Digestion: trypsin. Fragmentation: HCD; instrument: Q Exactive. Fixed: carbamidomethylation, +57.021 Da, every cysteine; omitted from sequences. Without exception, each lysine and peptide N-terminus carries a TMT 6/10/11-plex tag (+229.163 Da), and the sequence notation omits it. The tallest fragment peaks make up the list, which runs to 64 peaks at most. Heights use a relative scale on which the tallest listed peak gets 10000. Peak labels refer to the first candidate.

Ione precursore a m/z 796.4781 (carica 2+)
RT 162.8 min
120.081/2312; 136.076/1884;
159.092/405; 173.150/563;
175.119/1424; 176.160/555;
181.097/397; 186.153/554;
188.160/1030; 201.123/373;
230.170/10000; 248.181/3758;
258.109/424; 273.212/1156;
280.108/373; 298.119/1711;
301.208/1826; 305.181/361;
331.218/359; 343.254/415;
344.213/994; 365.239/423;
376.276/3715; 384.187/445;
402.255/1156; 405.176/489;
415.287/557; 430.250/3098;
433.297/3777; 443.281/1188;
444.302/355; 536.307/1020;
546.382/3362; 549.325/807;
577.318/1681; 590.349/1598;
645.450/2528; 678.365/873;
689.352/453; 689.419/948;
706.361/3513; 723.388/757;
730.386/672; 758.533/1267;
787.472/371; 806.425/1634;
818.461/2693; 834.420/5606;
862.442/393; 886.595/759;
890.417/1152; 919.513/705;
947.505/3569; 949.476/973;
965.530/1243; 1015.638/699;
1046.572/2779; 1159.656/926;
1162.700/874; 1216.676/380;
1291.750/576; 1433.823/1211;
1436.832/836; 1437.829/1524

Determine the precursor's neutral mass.
Subtract 1.00728 from the m/z and multiply the result by 2: 1590.942 Da.

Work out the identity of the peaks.
120.081 imm. F; 230.170 tag ion; 258.109 internal-EQ; 273.212 a1; 301.208 b1; 376.276 y1; 402.255 a2; 405.176 internal-FEQ; 415.287 y2-H2O; 430.250 b2; 433.297 y2; 546.382 y3; 549.325 a3; 577.318 b3; 645.450 y4; 678.365 a4; 706.361 b4; 758.533 y5; 787.472 p-H2O²⁺; 806.425 a5; 834.420 b5; 886.595 y6; 919.513 a6; 947.505 b6; 1015.638 y7; 1046.572 b7; 1159.656 b8; 1162.700 y8; 1216.676 b9; 1291.750 y9

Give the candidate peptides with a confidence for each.
AEFEQIVLGK (high, 99%)

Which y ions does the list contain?
y1, y2, y3, y4, y5, y6, y7, y8 and y9.